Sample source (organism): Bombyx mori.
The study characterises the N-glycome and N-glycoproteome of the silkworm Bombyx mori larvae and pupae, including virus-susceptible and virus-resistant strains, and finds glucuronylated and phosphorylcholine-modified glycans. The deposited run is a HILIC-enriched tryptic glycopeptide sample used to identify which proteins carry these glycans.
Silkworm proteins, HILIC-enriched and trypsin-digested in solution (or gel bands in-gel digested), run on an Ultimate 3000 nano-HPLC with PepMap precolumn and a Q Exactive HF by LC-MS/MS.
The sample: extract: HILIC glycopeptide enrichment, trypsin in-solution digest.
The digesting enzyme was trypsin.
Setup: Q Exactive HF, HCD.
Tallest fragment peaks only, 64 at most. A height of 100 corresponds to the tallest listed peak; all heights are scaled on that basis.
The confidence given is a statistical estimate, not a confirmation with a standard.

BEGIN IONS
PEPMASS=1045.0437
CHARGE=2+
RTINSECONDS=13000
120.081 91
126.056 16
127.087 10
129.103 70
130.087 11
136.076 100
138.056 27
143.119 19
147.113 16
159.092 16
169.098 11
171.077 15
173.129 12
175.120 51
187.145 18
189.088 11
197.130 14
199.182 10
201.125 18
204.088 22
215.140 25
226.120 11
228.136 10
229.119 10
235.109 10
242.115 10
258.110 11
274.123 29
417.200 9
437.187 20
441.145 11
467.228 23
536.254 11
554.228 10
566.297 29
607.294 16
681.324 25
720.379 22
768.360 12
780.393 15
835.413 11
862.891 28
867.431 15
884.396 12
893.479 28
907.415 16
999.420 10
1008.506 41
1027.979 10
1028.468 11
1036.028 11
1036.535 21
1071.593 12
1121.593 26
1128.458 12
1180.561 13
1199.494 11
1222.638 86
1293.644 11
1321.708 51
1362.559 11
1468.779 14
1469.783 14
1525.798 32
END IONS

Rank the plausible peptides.
- LTSDFGFVTLDLVDVYER (99%)

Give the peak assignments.
175.120  y1 +R
467.228  y3 +YE
566.297  y4 +V
681.324  y5 +D
780.393  y6 +V
893.479  y7 +L
1008.506  y8 +D
1121.593  y9 +L
1222.638  y10 +T
1321.708  y11 +V
1468.779  y12 +F
1525.798  y13 +G
215.140  b2 +LT
417.200  b4 +SD
768.360  b7 +FGF
867.431  b8 +V
197.130  b2-H2O
187.145  a2
1036.028  precursor-H2O++
171.077  internal TS-H2O
173.129  internal VT-CO
189.088  internal TS
201.125  internal VT
229.119  internal LD
120.081  imm F
136.076  imm Y
1036.535  precursor-H2O++ iso1
1469.783  y12 iso1

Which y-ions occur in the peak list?
y1, y3, y4, y5, y6, y7, y8, y9, y10, y11, y12 and y13.

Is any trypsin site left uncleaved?
No missed sites.

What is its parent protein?
KETTIN (Bmkettin, Q8T103), residues 2963 to 2980; it is shared, with other genes numbering 1.

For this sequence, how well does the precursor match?
Against the calculated m/z of 1045.0280, the error is +15.0 ppm.